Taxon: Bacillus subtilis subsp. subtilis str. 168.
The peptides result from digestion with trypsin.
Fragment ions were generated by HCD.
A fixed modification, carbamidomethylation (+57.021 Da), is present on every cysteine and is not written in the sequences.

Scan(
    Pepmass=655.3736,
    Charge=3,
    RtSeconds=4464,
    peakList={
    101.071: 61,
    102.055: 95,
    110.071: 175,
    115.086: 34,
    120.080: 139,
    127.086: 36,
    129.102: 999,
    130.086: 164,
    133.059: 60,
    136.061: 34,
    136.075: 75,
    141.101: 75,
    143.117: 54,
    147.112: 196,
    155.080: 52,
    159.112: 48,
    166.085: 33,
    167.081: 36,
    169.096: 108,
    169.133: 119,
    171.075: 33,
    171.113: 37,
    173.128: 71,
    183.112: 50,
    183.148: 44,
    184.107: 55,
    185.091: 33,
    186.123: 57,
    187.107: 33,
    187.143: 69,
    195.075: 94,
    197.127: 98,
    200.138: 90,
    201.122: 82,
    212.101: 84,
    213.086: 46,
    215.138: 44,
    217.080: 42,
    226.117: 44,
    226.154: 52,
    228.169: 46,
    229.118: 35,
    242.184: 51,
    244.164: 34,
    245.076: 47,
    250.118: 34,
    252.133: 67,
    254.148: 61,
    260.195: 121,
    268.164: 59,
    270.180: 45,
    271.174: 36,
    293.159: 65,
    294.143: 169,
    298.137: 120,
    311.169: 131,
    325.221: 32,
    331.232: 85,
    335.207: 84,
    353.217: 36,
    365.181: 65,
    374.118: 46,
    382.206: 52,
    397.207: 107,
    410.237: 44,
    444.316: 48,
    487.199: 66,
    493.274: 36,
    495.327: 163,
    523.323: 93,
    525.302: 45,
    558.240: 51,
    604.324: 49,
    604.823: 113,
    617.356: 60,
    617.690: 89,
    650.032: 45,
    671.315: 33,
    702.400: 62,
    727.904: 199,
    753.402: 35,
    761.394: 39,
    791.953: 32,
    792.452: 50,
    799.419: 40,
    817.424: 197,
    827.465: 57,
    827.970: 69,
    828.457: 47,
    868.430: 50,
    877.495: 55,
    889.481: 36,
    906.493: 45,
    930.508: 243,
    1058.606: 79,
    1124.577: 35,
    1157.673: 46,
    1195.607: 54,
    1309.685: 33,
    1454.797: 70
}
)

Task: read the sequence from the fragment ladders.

With a charge of 3+, the precursor at m/z 655.3736 amounts to 1963.099 Da as a neutral molecule.

The y ions, taken from the C-terminus, build up from water plus a proton (19.018):
y1 147.112: +128.094 = K
y2 260.195: +113.083 = L/I
y3 331.232: +71.037 = A
y4 444.316: +113.084 = L/I
y6 702.400: +258.084 = maybe E + E
y7 817.424: +115.024 = D
y8 930.508: +113.084 = L/I
y9 1058.606: +128.098 = K
y10 1157.673: +99.067 = V
y 1454.797: +297.124 = a gap that this step does not resolve
The last y ion falls 509.31 short of MH+, which corresponds to a gap that this step does not resolve

In the b series, reading runs from the N-terminus and begins at a proton (1.007):
b2 212.101: +211.094 = possibly N + P
b3 311.169: +99.068 = V
b4 382.206: +71.037 = A
b 906.493: +524.287 = a gap that this step does not resolve

From b 382.206, y 1454.797 and the neutral mass: 128.11 = K

Together the steps give {211.094}VAK{297.124}VKLD{258.084}LALK, with each open stretch written as its mass. Each L may be isoleucine.

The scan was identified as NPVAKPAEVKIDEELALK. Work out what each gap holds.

NP accounts for the 211.094 gap (calc. 211.096).
PAE accounts for the 297.124 gap (calc. 297.132).
EE accounts for the 258.084 gap (calc. 258.085).
Peptide mass: 1963.099 Da (calculated).

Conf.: 0.99
Ion assignments: E immonium = 102.055; y1-H2O = 129.102; y1-NH3 = 130.086; y1 = 147.112; a2 = 184.107; b2-NH3 = 195.075; b2 = 212.101; y2-H2O = 242.184; y2 = 260.195; int(PVA) = 268.164; b3-H2O = 293.159; b3-NH3 = 294.143; int(PAE) = 298.137; b3 = 311.169; y3 = 331.232; b4-NH3 = 365.181; int(DEE) = 374.118; b4 = 382.206; int(PAEV) = 397.207; y4 = 444.316; int(IDEE) = 487.199; b5-NH3 = 493.274; int(PAEVK) = 525.302; y17³⁺ = 617.356; y17³⁺ M+1 = 617.690; y6 = 702.400; y13²⁺ = 727.904; y14²⁺ = 791.953; y14²⁺ M+1 = 792.452; y7-H2O = 799.419; y7 = 817.424; y15²⁺ = 827.465; y15²⁺ M+1 = 827.970; b9-NH3 = 889.481; b9 = 906.493; y8 = 930.508; y9 = 1058.606; y10 = 1157.673; y13 = 1454.797